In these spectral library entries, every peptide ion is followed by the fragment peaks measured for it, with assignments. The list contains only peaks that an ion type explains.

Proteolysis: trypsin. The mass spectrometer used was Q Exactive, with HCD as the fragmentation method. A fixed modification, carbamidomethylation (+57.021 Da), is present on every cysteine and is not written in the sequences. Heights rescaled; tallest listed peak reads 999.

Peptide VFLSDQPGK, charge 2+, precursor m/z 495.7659
m=70.065 i=108 "P immonium"
m=72.081 i=878 "V immonium"
m=84.081 i=86 "K-NH3 immonium"
m=86.096 i=323 "L/I immonium"
m=120.081 i=961 "F immonium"
m=129.102 i=89 "y1-H2O"
m=130.087 i=45 "y1-NH3"
m=147.113 i=73 "y1"
m=187.107 i=93 "y2-NH3"
m=201.124 i=39 "int LS"
m=204.134 i=61 "y2"
m=219.149 i=999 "a2"
m=247.144 i=360 "b2"
m=283.174 i=65 "y3-H2O"
m=301.187 i=643 "y3"
m=412.220 i=135 "y4-NH3"
m=444.208 i=49 "int LSDQ"
m=544.274 i=55 "y5"
m=631.305 i=197 "y6"
m=744.392 i=293 "y7"
P(correct): 99%